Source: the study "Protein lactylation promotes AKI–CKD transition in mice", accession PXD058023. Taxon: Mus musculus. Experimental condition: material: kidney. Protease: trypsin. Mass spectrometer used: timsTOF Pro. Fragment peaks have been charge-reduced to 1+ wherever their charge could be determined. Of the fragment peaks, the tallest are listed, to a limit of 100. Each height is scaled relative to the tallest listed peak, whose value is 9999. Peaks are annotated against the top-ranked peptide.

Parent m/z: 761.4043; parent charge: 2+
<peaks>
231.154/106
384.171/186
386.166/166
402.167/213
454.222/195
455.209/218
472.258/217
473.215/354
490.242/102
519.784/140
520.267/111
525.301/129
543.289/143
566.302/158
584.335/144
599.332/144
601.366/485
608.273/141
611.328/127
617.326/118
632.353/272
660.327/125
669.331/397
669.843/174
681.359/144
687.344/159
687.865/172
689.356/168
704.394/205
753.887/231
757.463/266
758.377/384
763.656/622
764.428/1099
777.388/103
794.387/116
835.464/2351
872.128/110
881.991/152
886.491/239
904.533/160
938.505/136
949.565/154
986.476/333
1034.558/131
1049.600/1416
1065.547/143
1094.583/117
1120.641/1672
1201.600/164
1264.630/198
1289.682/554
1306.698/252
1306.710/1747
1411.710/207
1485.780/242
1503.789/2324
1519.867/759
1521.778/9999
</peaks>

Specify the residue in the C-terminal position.
It is lysine (K).

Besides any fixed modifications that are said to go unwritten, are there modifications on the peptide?
Yes, namely hydroxyisobutyrylation on K5.

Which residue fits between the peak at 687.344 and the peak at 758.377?
The spacing of 71.033 matches alanine (A), whose residue mass is 71.037.

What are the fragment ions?
y5 601.366, y6 764.428, y7 835.464, y8 1049.600, y8++ 525.301, y9 1120.641, y10 1306.710, b4 473.215, b5 687.344, b6 758.377, y5-NH3 584.335, y10-NH3 1289.682, b3-H2O 384.171, b5-H2O 669.331, int WAK(+86.04)A 543.289

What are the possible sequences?
NTWAK(+86.04)AYNNLIK 0.90

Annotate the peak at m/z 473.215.
m/z 473.215 = b4; the first 4 residues (NTWA), charge 1+.